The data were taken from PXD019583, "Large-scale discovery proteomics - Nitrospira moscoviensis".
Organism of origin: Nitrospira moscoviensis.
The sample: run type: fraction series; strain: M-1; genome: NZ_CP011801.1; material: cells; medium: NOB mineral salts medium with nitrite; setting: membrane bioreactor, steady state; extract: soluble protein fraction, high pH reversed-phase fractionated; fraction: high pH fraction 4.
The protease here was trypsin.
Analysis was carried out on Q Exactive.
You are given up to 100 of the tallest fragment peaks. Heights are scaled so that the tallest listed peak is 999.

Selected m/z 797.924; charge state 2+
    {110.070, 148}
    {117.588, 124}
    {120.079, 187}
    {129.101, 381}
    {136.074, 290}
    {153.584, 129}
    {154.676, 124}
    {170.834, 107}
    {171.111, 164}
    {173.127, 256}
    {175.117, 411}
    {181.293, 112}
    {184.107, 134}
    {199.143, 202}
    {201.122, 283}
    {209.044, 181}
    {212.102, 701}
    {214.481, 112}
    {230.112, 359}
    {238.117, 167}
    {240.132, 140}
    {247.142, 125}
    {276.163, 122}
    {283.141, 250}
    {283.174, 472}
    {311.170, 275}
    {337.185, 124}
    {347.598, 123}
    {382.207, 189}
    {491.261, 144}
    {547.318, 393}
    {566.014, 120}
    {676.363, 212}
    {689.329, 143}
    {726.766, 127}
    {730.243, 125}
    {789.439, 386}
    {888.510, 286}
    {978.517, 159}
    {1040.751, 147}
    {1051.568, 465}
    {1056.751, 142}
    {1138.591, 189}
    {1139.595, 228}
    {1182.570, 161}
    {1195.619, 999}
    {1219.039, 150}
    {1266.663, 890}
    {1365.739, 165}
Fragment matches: 175.117 is y1 +R, 276.163 is y2 +T, 547.318 is y5 +GTI, 676.363 is y6 +E, 789.439 is y7 +L, 888.510 is y8 +V, 1051.568 is y9 +Y, 1138.591 is y10 +S, 1195.619 is y11 +G, 1266.663 is y12 +A, 1365.739 is y13 +V, 230.112 is b3 +AGT, 212.102 is b3-H2O, 311.170 is b4-H2O, 382.207 is b5-H2O, 689.329 is b8-H2O, 171.111 is VA internal, 173.127 is TV-CO internal, 201.122 is TV internal, 136.074 is immonium Y, 1139.595 is y10 iso1
Peptide call: AGTVAGSYVLEGTITR
Reliability: high, 99%
PTMs: none
Chemical formula: C69H115N19O24
Explained intensity: 62%
Bond coverage: 11 of 15
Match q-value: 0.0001
Source protein: Translation initiation factor IF-2 (infB, A0A0K2GJQ7)
Position in protein: 757-772
Measured neutral mass: 1593.833 Da